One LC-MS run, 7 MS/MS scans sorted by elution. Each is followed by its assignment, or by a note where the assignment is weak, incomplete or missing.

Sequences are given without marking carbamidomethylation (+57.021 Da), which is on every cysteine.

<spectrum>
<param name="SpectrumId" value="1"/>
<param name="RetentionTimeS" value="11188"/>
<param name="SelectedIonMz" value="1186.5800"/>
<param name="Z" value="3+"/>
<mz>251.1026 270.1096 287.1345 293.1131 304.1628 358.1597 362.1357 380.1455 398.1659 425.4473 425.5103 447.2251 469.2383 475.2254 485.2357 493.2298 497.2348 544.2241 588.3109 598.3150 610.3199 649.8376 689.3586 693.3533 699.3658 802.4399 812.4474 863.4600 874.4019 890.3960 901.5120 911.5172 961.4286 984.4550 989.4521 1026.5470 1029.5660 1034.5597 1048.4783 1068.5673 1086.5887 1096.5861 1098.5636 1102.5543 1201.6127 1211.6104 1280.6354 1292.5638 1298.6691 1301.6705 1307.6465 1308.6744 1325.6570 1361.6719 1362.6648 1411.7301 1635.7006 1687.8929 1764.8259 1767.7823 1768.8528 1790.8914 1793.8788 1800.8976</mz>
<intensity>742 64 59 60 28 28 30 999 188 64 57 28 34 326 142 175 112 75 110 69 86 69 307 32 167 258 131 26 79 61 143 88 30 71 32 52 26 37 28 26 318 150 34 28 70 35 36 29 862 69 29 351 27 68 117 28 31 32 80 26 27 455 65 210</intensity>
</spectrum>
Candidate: (+42.01)-FEQEMATVASSSSLEKSYELPDGQVITIGNER
Reliability: 90%
Ion assignments: {"304.1628": "y2", "475.2254": "y4", "588.3109": "y5", "689.3586": "y6", "802.4399": "y7", "901.5120": "y8", "1029.5660": "y9", "1086.5887": "y10", "1201.6127": "y11", "1298.6691": "y12", "649.8376": "y12++", "1790.8914": "y16", "1211.6104": "y22++", "1767.7823": "b16", "287.1345": "y2-NH3", "1068.5673": "y10-H2O", "1292.5638": "b12-H2O", "270.1096": "int(PDG)", "362.1357": "int(SYE-H2O)", "380.1455": "int(SYE)", "398.1659": "int(PDGQ)", "493.2298": "int(SYEL)", "497.2348": "int(PDGQV)", "610.3199": "int(PDGQVI)"}

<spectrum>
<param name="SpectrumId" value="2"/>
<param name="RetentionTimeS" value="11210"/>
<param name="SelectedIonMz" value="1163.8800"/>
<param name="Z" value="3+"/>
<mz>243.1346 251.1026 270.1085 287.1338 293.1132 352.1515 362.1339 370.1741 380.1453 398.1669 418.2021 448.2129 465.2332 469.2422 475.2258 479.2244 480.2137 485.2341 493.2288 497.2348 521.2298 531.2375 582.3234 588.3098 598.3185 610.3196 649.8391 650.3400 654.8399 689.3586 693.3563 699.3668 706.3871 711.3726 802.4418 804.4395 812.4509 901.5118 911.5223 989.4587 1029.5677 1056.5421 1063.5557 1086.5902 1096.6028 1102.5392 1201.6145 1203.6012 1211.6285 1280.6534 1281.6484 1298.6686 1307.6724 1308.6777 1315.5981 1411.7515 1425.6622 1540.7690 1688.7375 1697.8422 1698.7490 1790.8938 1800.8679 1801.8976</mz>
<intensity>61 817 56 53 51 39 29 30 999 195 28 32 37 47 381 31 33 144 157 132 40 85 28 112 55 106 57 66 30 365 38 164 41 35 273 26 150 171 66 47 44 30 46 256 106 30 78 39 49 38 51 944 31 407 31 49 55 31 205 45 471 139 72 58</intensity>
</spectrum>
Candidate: FENEM(+15.99)ATAASSSSLEKSYELPDGQVITIGNER
Reliability: 90%
Ion assignments: {"418.2021": "y3", "475.2258": "y4", "588.3098": "y5", "689.3586": "y6", "802.4418": "y7", "901.5118": "y8", "1029.5677": "y9", "1086.5902": "y10", "1201.6145": "y11", "1298.6686": "y12", "649.8391": "y12++", "1411.7515": "y13", "706.3871": "y13++", "1790.8938": "y16", "287.1338": "y2-NH3", "1280.6534": "y12-H2O", "1281.6484": "y12-NH3", "270.1085": "int(PDG)", "362.1339": "int(SYE-H2O)", "380.1453": "int(SYE)", "398.1669": "int(PDGQ)", "493.2288": "int(SYEL)", "497.2348": "int(PDGQV)", "610.3196": "int(PDGQVI)", "650.3400": "y12++ isotope"}

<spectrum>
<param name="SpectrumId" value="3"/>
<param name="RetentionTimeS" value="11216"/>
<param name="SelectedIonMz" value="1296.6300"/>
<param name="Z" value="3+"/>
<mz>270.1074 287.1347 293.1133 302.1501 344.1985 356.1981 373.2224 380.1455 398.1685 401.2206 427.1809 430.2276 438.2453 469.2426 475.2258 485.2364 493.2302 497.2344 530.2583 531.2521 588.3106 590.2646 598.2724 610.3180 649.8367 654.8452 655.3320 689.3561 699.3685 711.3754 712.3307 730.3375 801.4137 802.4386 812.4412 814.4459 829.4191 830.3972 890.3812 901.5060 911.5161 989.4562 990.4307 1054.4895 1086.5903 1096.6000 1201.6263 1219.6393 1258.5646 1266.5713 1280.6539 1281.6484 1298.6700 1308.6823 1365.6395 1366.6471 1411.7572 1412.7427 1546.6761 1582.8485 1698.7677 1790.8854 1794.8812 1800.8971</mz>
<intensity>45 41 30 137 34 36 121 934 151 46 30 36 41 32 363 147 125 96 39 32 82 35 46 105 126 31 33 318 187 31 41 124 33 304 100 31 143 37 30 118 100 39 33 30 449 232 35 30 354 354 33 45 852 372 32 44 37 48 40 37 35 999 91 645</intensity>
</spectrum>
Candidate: VALDFENEM(+15.99)ATAASSSSLEKSYELPDGQVITIGNER
Reliability: 90%
Ion assignments: {"475.2258": "y4", "588.3106": "y5", "689.3561": "y6", "802.4386": "y7", "901.5060": "y8", "1086.5903": "y10", "1201.6263": "y11", "1298.6700": "y12", "649.8367": "y12++", "1411.7572": "y13", "1790.8854": "y16", "287.1347": "y2-NH3", "1280.6539": "y12-H2O", "1281.6484": "y12-NH3", "270.1074": "int(PDG)", "293.1133": "int(YE)", "380.1455": "int(SYE)", "398.1685": "int(PDGQ)", "493.2302": "int(SYEL)", "497.2344": "int(PDGQV)", "610.3180": "int(PDGQVI)"}

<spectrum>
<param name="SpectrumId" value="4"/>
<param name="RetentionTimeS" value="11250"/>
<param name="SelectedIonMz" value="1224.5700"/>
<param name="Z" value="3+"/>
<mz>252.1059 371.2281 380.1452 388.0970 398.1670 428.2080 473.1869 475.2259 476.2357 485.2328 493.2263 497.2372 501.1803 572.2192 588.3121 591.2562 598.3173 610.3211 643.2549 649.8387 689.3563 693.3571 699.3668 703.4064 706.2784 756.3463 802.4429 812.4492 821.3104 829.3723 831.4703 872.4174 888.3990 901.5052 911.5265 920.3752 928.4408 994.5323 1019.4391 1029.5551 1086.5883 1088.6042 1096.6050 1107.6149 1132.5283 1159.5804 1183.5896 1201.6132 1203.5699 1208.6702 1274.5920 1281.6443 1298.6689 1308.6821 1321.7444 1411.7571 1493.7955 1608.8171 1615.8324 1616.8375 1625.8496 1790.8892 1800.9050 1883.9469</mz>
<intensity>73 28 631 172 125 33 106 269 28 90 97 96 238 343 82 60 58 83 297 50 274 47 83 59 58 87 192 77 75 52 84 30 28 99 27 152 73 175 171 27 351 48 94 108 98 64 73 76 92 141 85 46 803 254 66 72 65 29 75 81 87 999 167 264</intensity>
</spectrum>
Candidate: LDSEQEMAMAASSSSVEKSYELPDGQVITIGNER
Reliability: 90%
Ion assignments: {"475.2259": "y4", "588.3121": "y5", "689.3563": "y6", "802.4429": "y7", "901.5052": "y8", "1086.5883": "y10", "1201.6132": "y11", "1298.6689": "y12", "649.8387": "y12++", "1411.7571": "y13", "1790.8892": "y16", "1281.6443": "y12-NH3", "380.1452": "int(SYE)", "398.1670": "int(PDGQ)", "493.2263": "int(SYEL)", "497.2372": "int(PDGQV)", "610.3211": "int(PDGQVI)"}

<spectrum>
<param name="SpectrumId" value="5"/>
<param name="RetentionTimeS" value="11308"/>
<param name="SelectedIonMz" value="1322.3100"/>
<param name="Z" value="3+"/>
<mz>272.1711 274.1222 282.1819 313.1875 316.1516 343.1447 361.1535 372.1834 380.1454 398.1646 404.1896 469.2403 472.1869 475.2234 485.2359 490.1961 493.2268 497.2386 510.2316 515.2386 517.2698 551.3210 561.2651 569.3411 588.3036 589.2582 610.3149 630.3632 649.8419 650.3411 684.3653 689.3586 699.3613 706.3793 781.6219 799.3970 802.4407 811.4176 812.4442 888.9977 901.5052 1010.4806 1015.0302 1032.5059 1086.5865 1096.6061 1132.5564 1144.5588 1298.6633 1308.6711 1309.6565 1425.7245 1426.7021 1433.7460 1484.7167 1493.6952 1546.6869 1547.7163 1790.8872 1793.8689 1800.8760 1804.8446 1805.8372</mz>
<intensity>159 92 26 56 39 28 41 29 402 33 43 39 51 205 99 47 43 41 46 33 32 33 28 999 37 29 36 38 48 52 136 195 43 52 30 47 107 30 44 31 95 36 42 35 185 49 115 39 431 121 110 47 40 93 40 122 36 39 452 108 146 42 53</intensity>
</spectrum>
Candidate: VALDFEQEMVRAAASSSPERSYELPDGQVITIGNER
Reliability: 90%
Ion assignments: {"475.2234": "y4", "588.3036": "y5", "689.3586": "y6", "802.4407": "y7", "901.5052": "y8", "1086.5865": "y10", "1298.6633": "y12", "649.8419": "y12++", "706.3793": "y13++", "1790.8872": "y16", "380.1454": "int(SYE)", "398.1646": "int(PDGQ)", "493.2268": "int(SYEL)", "610.3149": "int(PDGQVI)", "650.3411": "y12++ isotope"}

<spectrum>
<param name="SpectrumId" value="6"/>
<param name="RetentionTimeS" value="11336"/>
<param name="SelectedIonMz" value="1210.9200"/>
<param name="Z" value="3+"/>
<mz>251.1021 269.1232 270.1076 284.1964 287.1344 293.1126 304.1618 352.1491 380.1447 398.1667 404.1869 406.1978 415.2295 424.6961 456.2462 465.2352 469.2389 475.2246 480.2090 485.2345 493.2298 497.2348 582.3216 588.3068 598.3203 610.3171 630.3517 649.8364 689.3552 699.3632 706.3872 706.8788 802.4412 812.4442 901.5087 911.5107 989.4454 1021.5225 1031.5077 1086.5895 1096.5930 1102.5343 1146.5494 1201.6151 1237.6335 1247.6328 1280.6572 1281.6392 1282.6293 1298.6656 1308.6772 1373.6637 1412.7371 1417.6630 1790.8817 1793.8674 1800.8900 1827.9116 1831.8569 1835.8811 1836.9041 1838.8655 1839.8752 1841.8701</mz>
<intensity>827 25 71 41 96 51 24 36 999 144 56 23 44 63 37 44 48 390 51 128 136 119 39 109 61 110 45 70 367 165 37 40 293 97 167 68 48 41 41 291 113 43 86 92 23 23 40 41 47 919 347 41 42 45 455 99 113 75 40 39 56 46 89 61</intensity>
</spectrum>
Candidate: DFEQEMATVASSSSLEKSYELPDGQVITIGNER
Reliability: 90%
Ion assignments: {"304.1618": "y2", "475.2246": "y4", "588.3068": "y5", "689.3552": "y6", "802.4412": "y7", "901.5087": "y8", "1086.5895": "y10", "1201.6151": "y11", "1298.6656": "y12", "649.8364": "y12++", "1790.8817": "y16", "287.1344": "y2-NH3", "1280.6572": "y12-H2O", "1281.6392": "y12-NH3", "270.1076": "int(PDG)", "380.1447": "int(SYE)", "398.1667": "int(PDGQ)", "406.1978": "int(YEL)", "493.2298": "int(SYEL)", "497.2348": "int(PDGQV)", "610.3171": "int(PDGQVI)"}

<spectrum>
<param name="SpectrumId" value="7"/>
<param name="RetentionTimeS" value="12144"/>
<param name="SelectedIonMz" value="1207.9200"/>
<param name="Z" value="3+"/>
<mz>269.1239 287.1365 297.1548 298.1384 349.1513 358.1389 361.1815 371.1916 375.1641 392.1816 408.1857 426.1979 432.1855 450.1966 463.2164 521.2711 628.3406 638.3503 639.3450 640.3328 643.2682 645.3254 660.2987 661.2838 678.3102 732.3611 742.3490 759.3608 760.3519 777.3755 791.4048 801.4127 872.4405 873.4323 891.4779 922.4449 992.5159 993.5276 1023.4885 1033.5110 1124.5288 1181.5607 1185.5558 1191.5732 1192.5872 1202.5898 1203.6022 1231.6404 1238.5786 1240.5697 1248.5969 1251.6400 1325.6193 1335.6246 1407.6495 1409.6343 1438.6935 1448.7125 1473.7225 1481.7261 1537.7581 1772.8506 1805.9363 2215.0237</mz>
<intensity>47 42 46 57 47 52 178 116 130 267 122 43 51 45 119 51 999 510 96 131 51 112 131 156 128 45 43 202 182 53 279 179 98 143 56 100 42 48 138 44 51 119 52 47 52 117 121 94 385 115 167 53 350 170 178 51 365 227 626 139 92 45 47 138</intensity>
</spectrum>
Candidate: SIM(+15.99)KCDIDIRKDLYANNVMSGGTTMYPGIADR
Reliability: 75%
Other possibilities: SIMKCDIDIRKDLYANNVM(+15.99)SGGTTMYPGIADR (prob. 15%)
Positional isomers that this scan does not fully resolve.
Ion assignments for the first candidate: {"361.1815": "y3", "628.3406": "y6", "791.4048": "y7", "922.4449": "y8", "1023.4885": "y9", "1124.5288": "y10", "1181.5607": "y11", "1238.5786": "y12", "1325.6193": "y13", "1248.5969": "b10", "1192.5872": "b20++", "1473.7225": "b12-H2O", "1240.5697": "b22-H2O++", "1407.6495": "b25-NH3++", "349.1513": "int(YAN)", "392.1816": "int(DLY)", "463.2164": "int(DLYA)"}

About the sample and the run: Sample from Homo sapiens. Primary stromal cell lysates mixed with a heavy SILAC spike-in standard, digested, fractionated into about 6 fractions and analysed by LC-MS/MS on a Q Exactive Orbitrap. Sample details: material: eutopic endometrial stromal cells; clinical group: control (no endometriosis); method: SILAC spike-in standard, Q Exactive LC-MS/MS. Fragmentation | HCD.